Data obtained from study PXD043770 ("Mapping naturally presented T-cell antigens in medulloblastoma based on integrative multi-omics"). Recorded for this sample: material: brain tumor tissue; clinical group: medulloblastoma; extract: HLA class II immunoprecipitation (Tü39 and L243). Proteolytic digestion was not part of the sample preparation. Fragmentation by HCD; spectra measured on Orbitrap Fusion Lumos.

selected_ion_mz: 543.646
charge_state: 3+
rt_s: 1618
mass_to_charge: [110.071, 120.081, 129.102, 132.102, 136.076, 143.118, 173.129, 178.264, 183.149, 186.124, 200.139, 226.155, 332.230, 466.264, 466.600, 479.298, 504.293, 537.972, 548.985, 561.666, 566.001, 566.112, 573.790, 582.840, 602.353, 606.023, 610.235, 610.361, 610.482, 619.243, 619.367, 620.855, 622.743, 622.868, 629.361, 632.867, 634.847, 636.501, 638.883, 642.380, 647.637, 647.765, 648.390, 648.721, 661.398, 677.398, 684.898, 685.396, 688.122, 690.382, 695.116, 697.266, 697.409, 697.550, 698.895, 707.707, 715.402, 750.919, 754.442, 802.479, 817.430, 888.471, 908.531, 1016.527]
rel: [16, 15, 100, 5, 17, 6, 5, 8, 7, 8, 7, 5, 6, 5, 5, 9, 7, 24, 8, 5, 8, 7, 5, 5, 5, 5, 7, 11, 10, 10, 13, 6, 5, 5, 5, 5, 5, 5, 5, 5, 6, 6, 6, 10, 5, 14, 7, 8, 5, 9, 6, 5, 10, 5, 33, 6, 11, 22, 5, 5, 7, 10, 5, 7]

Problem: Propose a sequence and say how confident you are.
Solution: KAATKIQASFRGHIT - 0.99

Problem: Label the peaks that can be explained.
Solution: 110.071 imm H, 120.081 imm F, 200.139 b2, 537.972 p-17(3+), 629.361 y11(2+), 690.382 b13-17(2+), 698.895 b13(2+), 715.402 y13(2+), 750.919 y14(2+), 817.430 y7, 888.471 y8, 1016.527 y9

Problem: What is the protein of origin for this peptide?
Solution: Neuromodulin (GAP43, P17677), residues 33 to 47.

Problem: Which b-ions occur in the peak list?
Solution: b2 and b13.